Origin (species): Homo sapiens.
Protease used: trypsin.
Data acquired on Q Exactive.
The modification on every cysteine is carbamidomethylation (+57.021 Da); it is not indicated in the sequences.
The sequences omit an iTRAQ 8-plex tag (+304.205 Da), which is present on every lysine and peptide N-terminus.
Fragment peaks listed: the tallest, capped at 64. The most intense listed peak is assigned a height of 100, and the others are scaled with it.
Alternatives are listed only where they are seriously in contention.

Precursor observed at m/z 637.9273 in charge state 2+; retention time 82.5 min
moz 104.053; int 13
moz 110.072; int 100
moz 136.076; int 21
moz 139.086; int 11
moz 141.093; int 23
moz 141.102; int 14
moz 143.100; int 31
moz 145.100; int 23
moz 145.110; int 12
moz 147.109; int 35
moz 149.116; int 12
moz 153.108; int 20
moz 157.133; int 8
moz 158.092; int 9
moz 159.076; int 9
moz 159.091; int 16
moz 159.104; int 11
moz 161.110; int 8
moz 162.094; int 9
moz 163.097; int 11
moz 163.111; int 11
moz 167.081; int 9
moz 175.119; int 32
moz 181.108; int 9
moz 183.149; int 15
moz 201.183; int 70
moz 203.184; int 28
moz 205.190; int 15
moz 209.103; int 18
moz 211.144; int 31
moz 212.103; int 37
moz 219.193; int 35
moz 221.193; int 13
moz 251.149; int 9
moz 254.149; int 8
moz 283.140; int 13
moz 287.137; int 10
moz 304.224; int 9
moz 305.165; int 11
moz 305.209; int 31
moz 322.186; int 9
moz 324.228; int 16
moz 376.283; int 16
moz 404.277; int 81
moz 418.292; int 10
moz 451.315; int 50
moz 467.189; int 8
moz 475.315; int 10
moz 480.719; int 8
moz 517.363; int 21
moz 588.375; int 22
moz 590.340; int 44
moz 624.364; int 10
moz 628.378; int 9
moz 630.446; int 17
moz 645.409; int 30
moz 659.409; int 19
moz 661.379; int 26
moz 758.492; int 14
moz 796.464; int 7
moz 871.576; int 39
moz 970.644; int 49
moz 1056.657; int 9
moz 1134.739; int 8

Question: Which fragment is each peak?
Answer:
175.119  y1
322.186  y2
645.409  y5
758.492  y6
871.576  y7
404.277  b1
517.363  b2
630.446  b3
158.092  y1-NH3
305.165  y2-NH3
628.378  y5-NH3
376.283  a1
324.228  int LLP

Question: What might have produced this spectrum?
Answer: VLLPLIFR
Probability correct: 99%

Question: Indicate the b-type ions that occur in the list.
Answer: b1, b2 and b3.